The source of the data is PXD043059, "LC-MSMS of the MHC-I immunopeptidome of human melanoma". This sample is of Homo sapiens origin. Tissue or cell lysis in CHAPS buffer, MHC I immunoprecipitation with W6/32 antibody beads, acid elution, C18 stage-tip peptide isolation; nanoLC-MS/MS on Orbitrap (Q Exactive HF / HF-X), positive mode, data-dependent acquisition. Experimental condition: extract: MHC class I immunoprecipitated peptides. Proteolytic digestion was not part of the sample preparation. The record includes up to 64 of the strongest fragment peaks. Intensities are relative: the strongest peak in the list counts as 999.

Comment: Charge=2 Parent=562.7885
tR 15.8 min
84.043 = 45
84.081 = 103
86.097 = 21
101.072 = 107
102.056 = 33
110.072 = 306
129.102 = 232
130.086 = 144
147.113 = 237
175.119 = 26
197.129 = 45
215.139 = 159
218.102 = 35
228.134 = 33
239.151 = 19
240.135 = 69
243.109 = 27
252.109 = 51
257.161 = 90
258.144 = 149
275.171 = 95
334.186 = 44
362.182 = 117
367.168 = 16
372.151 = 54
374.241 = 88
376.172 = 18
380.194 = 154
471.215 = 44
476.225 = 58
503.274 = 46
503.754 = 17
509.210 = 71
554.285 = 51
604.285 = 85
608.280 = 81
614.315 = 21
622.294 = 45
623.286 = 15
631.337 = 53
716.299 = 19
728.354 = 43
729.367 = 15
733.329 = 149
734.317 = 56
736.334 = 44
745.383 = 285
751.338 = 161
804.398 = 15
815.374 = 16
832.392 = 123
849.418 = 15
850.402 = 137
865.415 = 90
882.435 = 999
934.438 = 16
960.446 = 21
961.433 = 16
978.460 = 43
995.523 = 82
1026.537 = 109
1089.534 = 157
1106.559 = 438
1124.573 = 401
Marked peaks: 147.113 (y1) | 275.171 (y2) | 374.241 (y3) | 503.274 (y4) | 631.337 (y5) | 745.383 (y6) | 882.435 (y7) | 995.523 (y8) | 380.194 (b3) | 622.294 (b5) | 751.338 (b6) | 376.172 (b6++) | 850.402 (b7) | 978.460 (b8) | 129.102 (y1-H2O) | 130.086 (y1-NH3) | 257.161 (y2-H2O) | 258.144 (y2-NH3) | 614.315 (y5-NH3) | 728.354 (y6-NH3) | 865.415 (y7-NH3) | 362.182 (b3-H2O) | 476.225 (b4-H2O) | 604.285 (b5-H2O) | 733.329 (b6-H2O) | 734.317 (b6-NH3) | 367.168 (b6-H2O++) | 832.392 (b7-H2O) | 960.446 (b8-H2O) | 961.433 (b8-NH3) | 102.056 (a1) | 215.139 (a2) | 554.285 (precursor-NH3++) | 1124.573 (precursor) | 228.134 (int VQ) | 243.109 (int NQ) | 252.109 (int HN) | 372.151 (int NQE) | 509.210 (int HNQE) | 84.043 (E-H2O immonium) | 84.081 (K-NH3 immonium) | 86.097 (L/I immonium) | 101.072 (Q immonium) | 110.072 (H immonium)
Best candidate: ELHNQEVQK
Confidence: 99%
Modified residues: none
Calculated monoisotopic mass: 1123.5622 Da
Explained intensity: 81%
Backbone bonds with an ion: 8 of 8
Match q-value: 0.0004
Protein match: Non-POU domain-containing octamer-binding protein (NONO, Q15233)
Residues: 328-336
Taxon: Homo sapiens
Measured neutral mass: 1123.562 Da